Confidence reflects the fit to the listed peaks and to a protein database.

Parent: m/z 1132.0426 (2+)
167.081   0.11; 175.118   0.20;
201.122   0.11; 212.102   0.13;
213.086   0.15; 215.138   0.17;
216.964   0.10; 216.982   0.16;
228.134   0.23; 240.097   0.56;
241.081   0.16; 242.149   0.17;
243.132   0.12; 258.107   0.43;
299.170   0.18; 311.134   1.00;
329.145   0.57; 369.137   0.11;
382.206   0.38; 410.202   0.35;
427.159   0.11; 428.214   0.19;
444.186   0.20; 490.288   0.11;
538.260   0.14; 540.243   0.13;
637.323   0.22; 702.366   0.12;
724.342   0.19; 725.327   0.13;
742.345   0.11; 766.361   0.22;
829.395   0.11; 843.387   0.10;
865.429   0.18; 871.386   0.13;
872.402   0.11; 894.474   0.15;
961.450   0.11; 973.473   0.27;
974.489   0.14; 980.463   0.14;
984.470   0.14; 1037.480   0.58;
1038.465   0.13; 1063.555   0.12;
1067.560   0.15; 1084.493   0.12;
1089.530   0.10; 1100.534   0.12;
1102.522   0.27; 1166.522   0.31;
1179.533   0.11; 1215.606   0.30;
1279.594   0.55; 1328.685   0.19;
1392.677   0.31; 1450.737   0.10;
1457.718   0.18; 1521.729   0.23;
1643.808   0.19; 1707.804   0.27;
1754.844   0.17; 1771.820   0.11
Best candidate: EQAVQWEILEGDVEM[Oxidation]ETLK
Match confidence: high, 99%
PTMs: oxidation on M15 | Chemical formula: C98H155N23O36S | Theoretical neutral mass: 2262.0726 Da | Error: -0.9 ppm | Bond coverage: 14 of 18 | Organism: Danio rerio | Order not shown by the fragments: E1-Q2, E16-K19
Interpreted peaks:
167.081   0.11 (none); 175.118   0.20 (none);
201.122   0.11 (none); 212.102   0.13 (none);
213.086   0.15 (none); 215.138   0.17 (internal TL);
216.964   0.10 (none); 216.982   0.16 (none);
228.134   0.23 (internal VQ); 240.097   0.56 (b2-18);
241.081   0.16 (b2-17); 242.149   0.17 (none);
243.132   0.12 (internal EI); 258.107   0.43 (b2);
299.170   0.18 (internal QAV); 311.134   1.00 (b3-18);
329.145   0.57 (b3); 369.137   0.11 (none);
382.206   0.38 (none); 410.202   0.35 (b4-18);
427.159   0.11 (none); 428.214   0.19 (b4);
444.186   0.20 (internal QWE); 490.288   0.11 (y4);
538.260   0.14 (b5-18); 540.243   0.13 (none);
637.323   0.22 (y5); 702.366   0.12 (y6-64);
724.342   0.19 (b6-18); 725.327   0.13 (b6-17);
742.345   0.11 (b6); 766.361   0.22 (y6);
829.395   0.11 (none); 843.387   0.10 (none);
865.429   0.18 (y7); 871.386   0.13 (b7);
872.402   0.11 (none); 894.474   0.15 (none);
961.450   0.11 (none); 973.473   0.27 (y9-64);
974.489   0.14 (none); 980.463   0.14 (y8);
984.470   0.14 (b8); 1037.480   0.58 (y9);
1038.465   0.13 (none); 1063.555   0.12 (none);
1067.560   0.15 (none); 1084.493   0.12 (none);
1089.530   0.10 (none); 1100.534   0.12 (none);
1102.522   0.27 (y10-64); 1166.522   0.31 (y10);
1179.533   0.11 (none); 1215.606   0.30 (y11-64);
1279.594   0.55 (y11); 1328.685   0.19 (y12-64);
1392.677   0.31 (y12); 1450.737   0.10 (none);
1457.718   0.18 (none); 1521.729   0.23 (y13);
1643.808   0.19 (y14-64); 1707.804   0.27 (y14);
1754.844   0.17 (none); 1771.820   0.11 (none)

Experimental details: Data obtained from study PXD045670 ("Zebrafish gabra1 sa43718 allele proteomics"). This one is from Danio rerio. Proteomics of whole brain homogenates from zebrafish larvae carrying the gabra1 sa43718 nonsense allele compared with wildtype siblings. Pools of nine brains per genotype with two biological replicates were analysed to find proteins with abnormal expression after loss of gabra1 function. TCA precipitation, PreOmics iST tryptic digestion, C18 nanoLC (180 min gradient), Q Exactive Plus DDA top10 positive mode, label-free spectral counts. The sample: material: whole brain homogenate. Protease used: trypsin.